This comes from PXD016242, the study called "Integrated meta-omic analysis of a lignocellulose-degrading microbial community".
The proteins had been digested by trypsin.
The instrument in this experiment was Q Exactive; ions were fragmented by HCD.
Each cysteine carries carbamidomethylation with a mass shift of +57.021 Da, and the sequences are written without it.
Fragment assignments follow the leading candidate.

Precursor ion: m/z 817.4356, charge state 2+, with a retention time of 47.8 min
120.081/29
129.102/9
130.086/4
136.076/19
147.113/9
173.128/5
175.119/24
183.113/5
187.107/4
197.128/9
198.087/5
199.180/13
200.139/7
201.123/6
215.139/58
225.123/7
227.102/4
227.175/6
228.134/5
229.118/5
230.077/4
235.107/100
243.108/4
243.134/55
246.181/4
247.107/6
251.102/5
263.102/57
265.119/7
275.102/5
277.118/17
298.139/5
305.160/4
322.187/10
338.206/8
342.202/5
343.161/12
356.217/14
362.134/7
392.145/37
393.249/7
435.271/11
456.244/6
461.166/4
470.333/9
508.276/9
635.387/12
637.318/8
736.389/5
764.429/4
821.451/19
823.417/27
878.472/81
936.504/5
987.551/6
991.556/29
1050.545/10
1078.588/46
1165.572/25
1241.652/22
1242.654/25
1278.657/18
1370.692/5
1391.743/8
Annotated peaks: 147.113 y1, 246.181 y2, 393.249 y3, 508.276 y4, 637.318 y5, 736.389 y6, 823.417 y7, 936.504 y8, 1050.545 y9, 1165.572 y10, 1278.657 y11, 1391.743 y12, 243.134 b2, 356.217 b3, 129.102 y1-H2O, 130.086 y1-NH3, 225.123 b2-H2O, 338.206 b3-H2O, 1370.692 b12-H2O, 215.139 a2, 342.202 int(IID), 343.161 int(IDN), 392.145 int(EDF), 456.244 int(IIDN), 120.081 Imm-F
Proposed peptides:
  EIIIDNISVEDFVK (0.99)
Modified residues: none
Theoretical neutral mass: 1632.8611 Da
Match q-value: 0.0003
From protein: Extracellular solute-binding protein family 1 (Cthe_1046, A3DE99)
Protein positions: 417-430
Precursor neutral mass: 1632.857 Da
Order not fixed by the main ion series: E1-I2